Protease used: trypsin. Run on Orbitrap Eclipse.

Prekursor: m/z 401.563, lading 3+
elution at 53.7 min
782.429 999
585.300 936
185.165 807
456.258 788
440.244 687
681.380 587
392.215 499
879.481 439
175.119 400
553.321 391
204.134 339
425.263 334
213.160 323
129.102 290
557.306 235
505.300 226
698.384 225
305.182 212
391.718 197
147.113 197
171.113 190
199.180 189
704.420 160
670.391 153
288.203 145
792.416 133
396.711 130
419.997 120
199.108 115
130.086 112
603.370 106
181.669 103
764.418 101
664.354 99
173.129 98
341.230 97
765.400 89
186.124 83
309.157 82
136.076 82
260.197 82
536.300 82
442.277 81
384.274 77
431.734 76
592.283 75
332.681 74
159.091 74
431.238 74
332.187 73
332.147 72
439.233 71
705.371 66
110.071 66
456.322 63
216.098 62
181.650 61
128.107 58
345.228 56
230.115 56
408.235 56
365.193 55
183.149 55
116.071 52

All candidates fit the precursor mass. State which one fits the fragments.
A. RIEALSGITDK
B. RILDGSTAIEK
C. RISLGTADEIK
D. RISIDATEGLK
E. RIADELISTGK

E, peptide RIADELISTGK.

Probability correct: 99%
Fragment annotation: y1-H2O at 129.102 | y1-NH3 at 130.086 | y1 at 147.113 | y2-H2O at 186.124 | y2 at 204.134 | y3 at 305.182 | b3 at 341.230 | y4 at 392.215 | y8²⁺ at 431.734 | b4-NH3 at 439.233 | b4 at 456.258 | y5 at 505.300 | a5 at 557.306 | b5 at 585.300 | a6 at 670.391 | b6 at 698.384
Likely interfering peptide: VLIPTQQHIR (3+), giving y1 at 175.119 | b2 at 213.160 | y2 at 288.203 | y3 at 425.263 | y4 at 553.321 | y5 at 681.380 | y6 at 782.429 | y7 at 879.481